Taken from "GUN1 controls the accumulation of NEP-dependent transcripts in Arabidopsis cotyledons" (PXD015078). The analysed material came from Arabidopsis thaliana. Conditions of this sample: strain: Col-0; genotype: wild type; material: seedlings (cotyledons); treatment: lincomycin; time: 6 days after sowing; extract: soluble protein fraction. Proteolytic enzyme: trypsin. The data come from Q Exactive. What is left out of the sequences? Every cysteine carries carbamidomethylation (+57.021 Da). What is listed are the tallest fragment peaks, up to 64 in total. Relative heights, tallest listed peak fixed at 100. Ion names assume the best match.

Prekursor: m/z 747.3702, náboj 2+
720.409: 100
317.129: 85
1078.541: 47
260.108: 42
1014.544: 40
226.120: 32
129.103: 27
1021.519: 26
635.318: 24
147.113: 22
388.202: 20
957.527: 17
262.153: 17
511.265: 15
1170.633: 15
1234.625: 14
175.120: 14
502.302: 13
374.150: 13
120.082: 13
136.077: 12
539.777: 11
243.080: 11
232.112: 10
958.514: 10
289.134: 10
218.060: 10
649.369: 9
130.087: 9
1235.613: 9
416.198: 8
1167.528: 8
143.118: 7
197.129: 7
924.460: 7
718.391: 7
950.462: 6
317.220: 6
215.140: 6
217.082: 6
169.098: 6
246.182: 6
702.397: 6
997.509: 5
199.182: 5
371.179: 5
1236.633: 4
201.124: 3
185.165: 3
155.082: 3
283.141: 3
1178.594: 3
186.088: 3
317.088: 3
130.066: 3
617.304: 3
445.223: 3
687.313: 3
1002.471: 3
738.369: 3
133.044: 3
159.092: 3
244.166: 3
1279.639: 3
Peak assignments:
| m/z | ion |
|---|---|
| 147.113 | y1 |
| 246.182 | y2 |
| 317.220 | y3 |
| 502.302 | y5 |
| 649.369 | y6 |
| 720.409 | y7 |
| 924.460 | y9 |
| 1021.519 | y10 |
| 511.265 | y10^2+ |
| 1078.541 | y11 |
| 539.777 | y11^2+ |
| 1234.625 | y13 |
| 260.108 | b2 |
| 317.129 | b3 |
| 416.198 | b4 |
| 129.103 | y1-H2O |
| 130.087 | y1-NH3 |
| 957.527 | y10-CH4SO |
| 1014.544 | y11-CH4SO |
| 1170.633 | y13-CH4SO |
| 232.112 | a2 |
| 289.134 | a3 |
| 388.202 | a4 |
| 738.369 | precursor-H2O^2+ |
| 155.082 | internal GP |
| 186.088 | internal AN |
| 218.060 | internal CG |
| 374.150 | internal CGVG |
| 120.082 | immonium F |
| 133.044 | immonium C(cam) |
Possible identities:
  VCGVGPGM(+15.99)AFANAVK - 0.99
Mods: oxidation on M8
Theoretical neutral mass: 1492.7167 Da
Precursor error: +6.1 ppm
Backbone bonds with an ion: 11 of 14
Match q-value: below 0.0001
Order taken from the database: V1-C2, G7-M8, A11-N12